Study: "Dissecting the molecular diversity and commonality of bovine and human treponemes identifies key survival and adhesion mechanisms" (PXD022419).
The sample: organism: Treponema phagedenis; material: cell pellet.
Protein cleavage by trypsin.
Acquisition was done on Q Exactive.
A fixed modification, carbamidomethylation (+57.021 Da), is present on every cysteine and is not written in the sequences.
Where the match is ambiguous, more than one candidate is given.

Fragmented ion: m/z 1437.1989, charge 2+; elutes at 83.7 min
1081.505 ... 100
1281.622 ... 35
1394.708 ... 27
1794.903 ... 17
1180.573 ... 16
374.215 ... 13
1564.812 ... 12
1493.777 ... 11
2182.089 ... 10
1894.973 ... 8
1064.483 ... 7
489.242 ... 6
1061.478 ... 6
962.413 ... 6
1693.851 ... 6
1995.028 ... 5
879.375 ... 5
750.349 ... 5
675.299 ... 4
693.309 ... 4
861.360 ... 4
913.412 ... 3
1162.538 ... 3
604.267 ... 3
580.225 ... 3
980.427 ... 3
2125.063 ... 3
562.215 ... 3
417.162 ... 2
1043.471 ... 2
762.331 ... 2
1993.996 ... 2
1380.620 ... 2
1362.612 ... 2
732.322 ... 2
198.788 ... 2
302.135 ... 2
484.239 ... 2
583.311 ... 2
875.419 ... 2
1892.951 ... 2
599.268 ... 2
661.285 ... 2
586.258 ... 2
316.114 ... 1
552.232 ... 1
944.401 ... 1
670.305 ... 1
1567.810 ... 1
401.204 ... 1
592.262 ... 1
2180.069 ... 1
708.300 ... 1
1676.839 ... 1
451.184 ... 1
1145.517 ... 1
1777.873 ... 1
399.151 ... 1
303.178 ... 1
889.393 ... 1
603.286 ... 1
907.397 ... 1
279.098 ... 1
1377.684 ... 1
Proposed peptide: TAEDYLGETVTEAVITVPAYFNDAQR - 99%
PTMs: none
Chemical formula: C127H193N31O45
Monoisotopic mass: 2872.3767 Da
Explained intensity: 85%
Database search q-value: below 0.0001
Precursor neutral mass: 2872.383 Da
Order not shown by the fragments: T1-E3, G7-E8, P18-A19, Q25-R26
Peak labels:
1081.505  y9
1281.622  y11
1394.708  y12
1794.903  y16
1180.573  y10
374.215  y3
1564.812  y14
1493.777  y13
1064.483  y9-NH3
489.242  y4
1061.478  b10-H2O
962.413  b9-H2O
1693.851  y15
1995.028  y18
879.375  b8
750.349  y6
675.299  b6-H2O
693.309  b6
861.360  b8-H2O
913.412  y7
580.225  b5
980.427  b9
562.215  b5-H2O
417.162  b4
1380.620  b13
1362.612  b13-H2O
732.322  b7-H2O
302.135  b3
586.258  y5-NH3
316.114  AED internal
552.232  a5
401.204  LGET internal
708.300  PAYFND internal
1676.839  y15-NH3
1777.873  y16-NH3
399.151  b4-H2O
303.178  y2
603.286  y5
279.098  DY internal
1377.684  y12-NH3